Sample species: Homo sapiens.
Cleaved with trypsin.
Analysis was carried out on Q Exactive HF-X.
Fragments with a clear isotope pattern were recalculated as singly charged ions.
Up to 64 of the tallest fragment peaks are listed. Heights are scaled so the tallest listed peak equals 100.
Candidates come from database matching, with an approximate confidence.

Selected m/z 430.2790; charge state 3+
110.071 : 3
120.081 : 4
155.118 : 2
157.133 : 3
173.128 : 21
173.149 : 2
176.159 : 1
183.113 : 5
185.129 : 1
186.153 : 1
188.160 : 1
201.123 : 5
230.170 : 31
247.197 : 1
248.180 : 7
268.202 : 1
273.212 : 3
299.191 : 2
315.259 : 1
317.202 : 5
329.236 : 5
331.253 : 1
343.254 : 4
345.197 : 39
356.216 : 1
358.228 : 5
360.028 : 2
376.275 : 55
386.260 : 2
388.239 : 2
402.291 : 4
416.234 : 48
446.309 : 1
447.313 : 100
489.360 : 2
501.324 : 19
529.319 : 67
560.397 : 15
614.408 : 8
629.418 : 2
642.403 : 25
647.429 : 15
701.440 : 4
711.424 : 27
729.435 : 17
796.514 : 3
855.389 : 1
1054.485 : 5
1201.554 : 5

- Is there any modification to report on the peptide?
  Yes, the peptide carries a TMT 6/10/11-plex tag on the N-terminus, deamidation on N1 and a TMT 6/10/11-plex tag on K8.

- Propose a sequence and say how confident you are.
  [+229.1629]-N[+0.9840]ALLSLAK[+229.1629]
Estimated confidence: confident, 99%
Alternatives: nothing close

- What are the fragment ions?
  m/z 157.133: AL-CO internal
m/z 173.128: LS-CO internal
m/z 183.113: LS-H2O internal
m/z 185.129: AL internal
m/z 201.123: LS internal
m/z 230.170: intact tag
m/z 317.202: a1
m/z 345.197: b1
m/z 376.275: y1
m/z 388.239: a2
m/z 416.234: b2
m/z 447.313: y2
m/z 501.324: a3
m/z 529.319: b3
m/z 560.397: y3
m/z 614.408: a4
m/z 629.418: y4-H2O
m/z 642.403: b4
m/z 647.429: y4
m/z 701.440: a5
m/z 711.424: b5-H2O
m/z 729.435: b5

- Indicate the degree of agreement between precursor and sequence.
  From the calculated m/z, 430.2795, an error of -1.2 ppm follows.

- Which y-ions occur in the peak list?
  y1, y2, y3 and y4.

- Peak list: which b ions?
  b1, b2, b3, b4 and b5.

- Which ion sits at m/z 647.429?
  Identity of m/z 647.429: y4 - the last 4 residues (SLAK), charge 1+.